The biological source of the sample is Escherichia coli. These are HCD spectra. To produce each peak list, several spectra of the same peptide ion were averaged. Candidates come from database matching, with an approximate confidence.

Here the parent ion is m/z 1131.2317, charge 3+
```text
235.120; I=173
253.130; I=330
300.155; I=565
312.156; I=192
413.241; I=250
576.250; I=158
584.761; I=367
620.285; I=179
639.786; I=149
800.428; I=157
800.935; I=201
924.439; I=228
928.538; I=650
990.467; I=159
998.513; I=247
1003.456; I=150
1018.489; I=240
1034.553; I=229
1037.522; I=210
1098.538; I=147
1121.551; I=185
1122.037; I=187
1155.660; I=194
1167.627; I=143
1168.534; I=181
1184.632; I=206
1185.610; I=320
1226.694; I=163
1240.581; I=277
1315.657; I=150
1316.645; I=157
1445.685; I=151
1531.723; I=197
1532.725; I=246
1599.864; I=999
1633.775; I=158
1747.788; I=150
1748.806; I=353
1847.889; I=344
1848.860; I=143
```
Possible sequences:
1. HHQTYVNNAN(deam)AALEN(deam)LPEFANLPVEELITK | 10%
2. HHQTYVN(deam)NAN(deam)AALENLPEFANLPVEELITK | 10%
3. HHQTYVN(deam)NANAALEN(deam)LPEFANLPVEELITK | 10%
4. HHQTYVNN(deam)AN(deam)AALENLPEFANLPVEELITK | 10%
Ions assigned, assuming the first: 928.538: y8, 1155.660: y10, 1226.694: y11, 1599.864: y14, 800.428: y14++, 800.935: y14++ iso1